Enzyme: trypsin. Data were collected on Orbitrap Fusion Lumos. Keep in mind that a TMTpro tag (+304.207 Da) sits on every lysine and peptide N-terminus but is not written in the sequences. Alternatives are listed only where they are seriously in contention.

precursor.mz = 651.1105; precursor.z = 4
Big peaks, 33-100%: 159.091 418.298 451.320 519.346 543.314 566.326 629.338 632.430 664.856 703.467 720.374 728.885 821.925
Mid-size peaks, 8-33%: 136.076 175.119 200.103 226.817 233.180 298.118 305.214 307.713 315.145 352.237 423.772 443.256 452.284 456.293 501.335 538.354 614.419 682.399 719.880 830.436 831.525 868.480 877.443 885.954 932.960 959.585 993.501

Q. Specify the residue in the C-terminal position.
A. Residue: arginine (R).

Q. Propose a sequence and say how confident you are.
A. {"ITLAQQWQAGDSIWSRPAIR": "99%"}

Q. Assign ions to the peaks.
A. y1 175.119, y4 456.293, y7++ 443.256, y9++ 543.314, y11++ 629.338, y12++ 664.856, y13++ 728.885, y14++ 821.925, y15++ 885.954, b1 418.298, b2 519.346, b3 632.430, b4 703.467, b5 831.525, b6 959.585, y6-NH3 682.399, y7-NH3 868.480, y13-H2O++ 719.880, y13-NH3++ 720.374, y15-NH3++ 877.443, b2-H2O 501.335, b3-H2O 614.419, int. AQ 200.103, int. QW 315.145, immonium W 159.091, intact tag 305.214

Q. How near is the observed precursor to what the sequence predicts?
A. The computed m/z is 651.1110; the error is therefore -0.7 ppm.